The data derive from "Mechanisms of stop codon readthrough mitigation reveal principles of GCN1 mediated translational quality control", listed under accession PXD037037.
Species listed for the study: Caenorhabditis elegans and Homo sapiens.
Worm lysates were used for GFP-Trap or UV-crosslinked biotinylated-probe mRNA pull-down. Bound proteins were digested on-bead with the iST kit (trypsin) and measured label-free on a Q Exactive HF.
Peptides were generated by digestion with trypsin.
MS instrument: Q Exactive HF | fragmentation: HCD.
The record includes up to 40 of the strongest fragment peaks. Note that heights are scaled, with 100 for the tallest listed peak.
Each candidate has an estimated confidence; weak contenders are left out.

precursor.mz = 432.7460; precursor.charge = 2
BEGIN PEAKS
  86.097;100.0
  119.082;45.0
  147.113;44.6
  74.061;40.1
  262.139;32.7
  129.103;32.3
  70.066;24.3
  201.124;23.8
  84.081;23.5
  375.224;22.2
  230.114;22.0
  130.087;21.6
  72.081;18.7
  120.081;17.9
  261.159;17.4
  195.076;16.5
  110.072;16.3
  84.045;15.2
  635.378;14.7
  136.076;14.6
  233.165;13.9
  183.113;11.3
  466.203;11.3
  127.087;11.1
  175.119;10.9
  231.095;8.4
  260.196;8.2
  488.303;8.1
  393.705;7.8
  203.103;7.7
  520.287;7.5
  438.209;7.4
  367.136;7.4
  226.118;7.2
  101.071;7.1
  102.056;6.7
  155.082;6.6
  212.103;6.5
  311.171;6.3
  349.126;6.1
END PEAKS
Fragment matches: 74.061: a1 | 84.045: Q-NH3 immonium | 84.081: K-NH3 immonium | 86.097: L/I immonium | 101.071: Q immonium | 120.081: F immonium | 129.103: y1-H2O | 130.087: y1-NH3 | 147.113: y1 | 212.103: b2-H2O | 230.114: b2 | 233.165: int. FL-CO | 261.159: int. FL | 262.139: y2 | 375.224: y3 | 635.378: y5
Match: TQFLLDK
Confidence: 99%
Precursor mass error: +2.5 ppm
Intensity explained: 59%
Bond coverage: 4 of 6
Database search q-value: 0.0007
Protein match: Apolipoprotein L3-like (CELE_F07F6.8, Q8WQF7)
Precursor neutral mass: 863.477 Da
Stretches of unproven order: T1-Q2, F3-L4